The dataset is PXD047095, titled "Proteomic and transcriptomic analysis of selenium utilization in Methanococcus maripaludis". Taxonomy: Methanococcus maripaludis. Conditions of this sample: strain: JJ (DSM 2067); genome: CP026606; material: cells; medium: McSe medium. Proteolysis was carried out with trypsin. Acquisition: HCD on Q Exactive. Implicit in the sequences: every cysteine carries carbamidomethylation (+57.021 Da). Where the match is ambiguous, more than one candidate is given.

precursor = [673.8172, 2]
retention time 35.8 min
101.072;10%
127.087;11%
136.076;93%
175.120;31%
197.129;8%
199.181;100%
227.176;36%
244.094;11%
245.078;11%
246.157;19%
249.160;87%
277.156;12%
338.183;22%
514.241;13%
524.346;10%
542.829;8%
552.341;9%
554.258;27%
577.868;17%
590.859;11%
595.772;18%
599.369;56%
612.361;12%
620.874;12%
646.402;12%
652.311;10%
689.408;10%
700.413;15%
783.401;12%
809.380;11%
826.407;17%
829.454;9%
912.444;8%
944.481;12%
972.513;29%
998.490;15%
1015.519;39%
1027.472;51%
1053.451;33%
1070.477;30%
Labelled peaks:
| m/z | ion |
|---|---|
| 175.120 | y1+ +R |
| 338.183 | y2+ +Y |
| 554.258 | y4+ +SE |
| 783.401 | y6+ +TK |
| 1070.477 | y8+ +NE(co2) |
| 277.156 | b2+ +LY |
| 1053.451 | y8-NH3+ |
| 249.160 | a2+ |
| 136.076 | imm. Y |
Ranked matches:
#1 LYNE(co2)TKSEYR (confidence 45%)